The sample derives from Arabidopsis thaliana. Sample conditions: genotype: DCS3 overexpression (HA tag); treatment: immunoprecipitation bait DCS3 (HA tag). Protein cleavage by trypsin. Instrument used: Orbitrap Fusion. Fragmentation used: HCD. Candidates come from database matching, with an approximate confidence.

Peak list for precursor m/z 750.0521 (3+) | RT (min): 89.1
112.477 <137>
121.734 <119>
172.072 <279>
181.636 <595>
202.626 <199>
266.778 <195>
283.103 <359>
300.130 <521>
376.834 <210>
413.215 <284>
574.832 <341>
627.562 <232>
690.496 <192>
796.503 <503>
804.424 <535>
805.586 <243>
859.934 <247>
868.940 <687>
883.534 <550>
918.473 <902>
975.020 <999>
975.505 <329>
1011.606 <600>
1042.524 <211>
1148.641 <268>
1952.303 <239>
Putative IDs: {"NGQLVESWDAHQSPIQAVIR": "90%"}
Mods: none
Precursor mass error: -2.3 ppm
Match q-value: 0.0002
Observed mass: 2247.134 Da
What each peak is: y7+ at 796.503 | y8+ at 883.534 | y9+ at 1011.606 | y10+ at 1148.641 | y10++ at 574.832 | y14++ at 804.424 | y15++ at 868.940 | y16++ at 918.473 | y17++ at 975.020 | b2+ at 172.072 | b3+ at 300.130 | b4+ at 413.215 | y15-H2O++ at 859.934 | b3-NH3+ at 283.103